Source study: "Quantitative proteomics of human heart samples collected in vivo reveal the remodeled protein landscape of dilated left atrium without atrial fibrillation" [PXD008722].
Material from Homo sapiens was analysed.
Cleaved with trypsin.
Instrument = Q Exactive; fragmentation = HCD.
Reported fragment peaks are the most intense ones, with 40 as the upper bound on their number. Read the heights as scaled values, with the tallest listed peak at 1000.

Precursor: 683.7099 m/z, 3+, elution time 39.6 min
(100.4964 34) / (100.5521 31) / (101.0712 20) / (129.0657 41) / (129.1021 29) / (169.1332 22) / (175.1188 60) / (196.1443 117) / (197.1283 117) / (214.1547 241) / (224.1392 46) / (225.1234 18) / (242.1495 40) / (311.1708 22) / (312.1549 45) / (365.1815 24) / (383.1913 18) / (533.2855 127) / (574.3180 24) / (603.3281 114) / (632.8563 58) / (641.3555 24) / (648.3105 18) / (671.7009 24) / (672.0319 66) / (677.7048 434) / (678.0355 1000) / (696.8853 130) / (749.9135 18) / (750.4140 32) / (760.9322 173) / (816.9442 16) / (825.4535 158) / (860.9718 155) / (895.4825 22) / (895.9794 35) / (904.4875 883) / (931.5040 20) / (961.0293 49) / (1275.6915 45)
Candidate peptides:
1. QISAEKQYK(me3)GIIDC(cam)VVR, probability 85%
Mods: trimethylation on K9 and carbamidomethylation on C14
Formula: C90H153N25O27S
Calculated mass: 2048.1088 Da
Mass error: -0.5 ppm
Explained intensity: 87%
Precursor neutral mass: 2048.108 Da
Residues whose order the peaks leave open: Y8-K9, G10-I12, C14-V16
Marked peaks: 101.0712 -> a1, 175.1188 -> y1, 214.1547 -> a2, 224.1392 -> b2-H2O, 225.1234 -> b2-NH3, 242.1495 -> b2, 311.1708 -> b3-H2O, 312.1549 -> b3-NH3, 383.1913 -> b4-NH3, 533.2855 -> y4, 574.3180 -> y14+++, 603.3281 -> y15+++, 632.8563 -> y10++, 648.3105 -> y5, 677.7048 -> precursor-H2O+++, 678.0355 -> precursor-NH3+++, 696.8853 -> y11++, 749.9135 -> b13-H2O++, 750.4140 -> b13-NH3++, 760.9322 -> y12++, 816.9442 -> y13-NH3++, 825.4535 -> y13++, 860.9718 -> y14++, 895.4825 -> y15-H2O++, 895.9794 -> y15-NH3++, 904.4875 -> y15++, 931.5040 -> y8, 961.0293 -> y16++